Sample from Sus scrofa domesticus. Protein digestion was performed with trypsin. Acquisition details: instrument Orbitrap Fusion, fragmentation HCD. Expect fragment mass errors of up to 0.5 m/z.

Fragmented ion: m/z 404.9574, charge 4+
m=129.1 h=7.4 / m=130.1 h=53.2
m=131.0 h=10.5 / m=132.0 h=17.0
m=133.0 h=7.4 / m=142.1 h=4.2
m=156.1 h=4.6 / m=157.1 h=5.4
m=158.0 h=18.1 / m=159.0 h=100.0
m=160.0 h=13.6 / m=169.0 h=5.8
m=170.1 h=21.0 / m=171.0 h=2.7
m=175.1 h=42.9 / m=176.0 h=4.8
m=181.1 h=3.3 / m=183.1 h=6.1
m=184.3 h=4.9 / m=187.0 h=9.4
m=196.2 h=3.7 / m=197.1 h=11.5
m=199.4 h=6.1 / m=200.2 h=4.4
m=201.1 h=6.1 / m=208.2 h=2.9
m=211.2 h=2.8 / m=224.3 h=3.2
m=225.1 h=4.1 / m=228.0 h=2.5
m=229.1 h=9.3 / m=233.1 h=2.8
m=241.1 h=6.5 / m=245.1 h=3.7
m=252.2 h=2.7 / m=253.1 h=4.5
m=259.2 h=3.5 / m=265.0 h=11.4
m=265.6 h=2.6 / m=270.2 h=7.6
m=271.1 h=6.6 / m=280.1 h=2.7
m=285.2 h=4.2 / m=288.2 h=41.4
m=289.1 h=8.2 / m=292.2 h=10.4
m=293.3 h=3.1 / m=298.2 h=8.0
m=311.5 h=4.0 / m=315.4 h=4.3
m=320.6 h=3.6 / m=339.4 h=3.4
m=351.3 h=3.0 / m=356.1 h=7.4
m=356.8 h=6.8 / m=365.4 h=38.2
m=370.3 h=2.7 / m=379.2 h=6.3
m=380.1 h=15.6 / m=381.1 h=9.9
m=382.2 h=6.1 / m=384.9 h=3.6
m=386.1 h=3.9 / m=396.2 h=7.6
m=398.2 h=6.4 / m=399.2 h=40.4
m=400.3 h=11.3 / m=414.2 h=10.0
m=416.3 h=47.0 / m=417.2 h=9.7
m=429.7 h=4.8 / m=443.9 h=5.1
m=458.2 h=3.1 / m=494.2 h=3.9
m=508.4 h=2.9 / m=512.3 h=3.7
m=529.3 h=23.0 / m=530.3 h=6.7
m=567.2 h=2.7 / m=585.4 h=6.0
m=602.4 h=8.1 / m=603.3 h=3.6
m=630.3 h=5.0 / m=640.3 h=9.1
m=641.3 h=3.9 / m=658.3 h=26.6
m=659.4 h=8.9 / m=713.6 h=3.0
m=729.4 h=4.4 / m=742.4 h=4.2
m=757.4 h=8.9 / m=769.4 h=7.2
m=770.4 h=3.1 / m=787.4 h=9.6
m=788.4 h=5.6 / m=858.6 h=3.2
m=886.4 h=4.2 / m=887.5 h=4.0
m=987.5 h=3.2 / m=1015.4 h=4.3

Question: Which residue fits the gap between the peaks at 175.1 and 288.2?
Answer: The two peaks differ by 113.1; this matches leucine or isoleucine (L/I), residue mass 113.1.

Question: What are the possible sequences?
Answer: RKEDEVEEWQLR (very strong)

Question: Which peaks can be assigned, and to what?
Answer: 129.1 (a1), 157.1 (y1-H2O), 158.0 (y1-NH3), 159.0 (imm(W)), 175.1 (y1), 265.0 (b4(2+)), 270.2 (y2-H2O), 285.2 (b2), 288.2 (y2), 379.2 (b6(2+)), 399.2 (y3-NH3), 400.3 (y3-NH3 M+1), 414.2 (b3), 416.3 (y3), 417.2 (y3 M+1), 529.3 (b4), 530.3 (b4 M+1), 602.4 (y4 or y9(2+)), 640.3 (b5-H2O), 658.3 (b5), 659.4 (b5 M+1), 757.4 (b6), 886.4 (b7), 1015.4 (b8)

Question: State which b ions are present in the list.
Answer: b2, b3, b4, b5, b6, b7 and b8.